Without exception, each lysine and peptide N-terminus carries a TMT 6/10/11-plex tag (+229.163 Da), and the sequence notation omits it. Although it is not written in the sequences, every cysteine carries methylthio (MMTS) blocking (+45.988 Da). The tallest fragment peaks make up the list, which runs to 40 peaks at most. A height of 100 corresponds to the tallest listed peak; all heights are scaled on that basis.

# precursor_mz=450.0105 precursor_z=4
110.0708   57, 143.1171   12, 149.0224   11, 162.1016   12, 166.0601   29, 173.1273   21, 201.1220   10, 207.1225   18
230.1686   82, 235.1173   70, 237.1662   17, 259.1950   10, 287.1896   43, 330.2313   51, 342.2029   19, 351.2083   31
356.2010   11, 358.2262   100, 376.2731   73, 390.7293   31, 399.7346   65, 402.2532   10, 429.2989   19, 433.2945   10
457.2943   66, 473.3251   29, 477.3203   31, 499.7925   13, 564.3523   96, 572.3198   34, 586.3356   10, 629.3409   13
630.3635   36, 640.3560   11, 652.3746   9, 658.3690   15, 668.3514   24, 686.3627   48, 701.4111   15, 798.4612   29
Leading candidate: GAVDGGLSIPHSTK
Chance of being right: 0.99
Next best: nothing close
Modified residues: only the fixed ones
Chemical formula: C73[13C]8H135N19[15N]2O24
Matched intensity: 84%
Order taken from the database: S8-I9
Peak assignments:
ion	m/z
b2	358.2262
y3	564.3523
cleaved tag	230.1686
y1	376.2731
internal PH	235.1173
b3	457.2943
y5(2+)	399.7346
immonium H	110.0708
a2	330.2313
b6	686.3627
b1	287.1896
b4	572.3198
y4(2+)	351.2083
y5-H2O(2+)	390.7293
y2	477.3203
y5	798.4612
b6-H2O	668.3514
internal LS-CO	173.1273
a3	429.2989
y4-H2O(2+)	342.2029
internal PH-CO	207.1225
y4	701.4111
a6	658.3690
b5	629.3409
y7(2+)	499.7925
a1	259.1950
internal LS	201.1220

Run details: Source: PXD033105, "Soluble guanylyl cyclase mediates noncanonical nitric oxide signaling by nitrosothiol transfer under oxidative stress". The study covers Mus musculus and Rattus norvegicus. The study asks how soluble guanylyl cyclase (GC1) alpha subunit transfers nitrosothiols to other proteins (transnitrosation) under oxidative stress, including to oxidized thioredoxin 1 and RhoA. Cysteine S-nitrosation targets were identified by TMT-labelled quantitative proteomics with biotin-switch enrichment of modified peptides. Protease: trypsin. The instrument used was Q Exactive HF.